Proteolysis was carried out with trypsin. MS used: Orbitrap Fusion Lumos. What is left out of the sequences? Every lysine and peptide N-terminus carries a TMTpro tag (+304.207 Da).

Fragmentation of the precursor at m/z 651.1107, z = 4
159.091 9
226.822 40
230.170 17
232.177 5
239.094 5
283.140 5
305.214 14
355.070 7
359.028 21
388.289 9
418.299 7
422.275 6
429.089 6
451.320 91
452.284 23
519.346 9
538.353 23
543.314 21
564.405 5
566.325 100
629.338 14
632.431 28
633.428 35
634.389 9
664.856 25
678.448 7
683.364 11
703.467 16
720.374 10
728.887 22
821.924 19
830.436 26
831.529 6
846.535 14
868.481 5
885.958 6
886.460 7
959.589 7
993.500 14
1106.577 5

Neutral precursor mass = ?
From (m/z − 1.00728) × 4 we get 2600.414 Da.

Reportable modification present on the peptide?
No, there is none to report.

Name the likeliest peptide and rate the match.
ITLAQQWQAGDSIWSRPAIR (almost certain)

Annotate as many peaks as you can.
b3 (632.43) | y12^2 (664.86) | y13^2 (728.89) | y9^2 (543.31) | y14^2 (821.92) | b4 (703.47) | y11^2 (629.34) | whole tag (305.21) | y13-17^2 (720.37) | Imm-W (159.09) | b2 (519.35) | y15^2+i (886.46) | b6 (959.59) | b1 (418.30) | b5 (831.53) | y15^2 (885.96) | y7-17 (868.48)
Probable co-eluting peptide: GYSAFYIPANIK/3 at m/z 651.38, with y1 (451.32) | y2 (564.41) | y3 (678.45) | b4 (683.36) | b5 (830.44) | y5 (846.54) | b6 (993.50)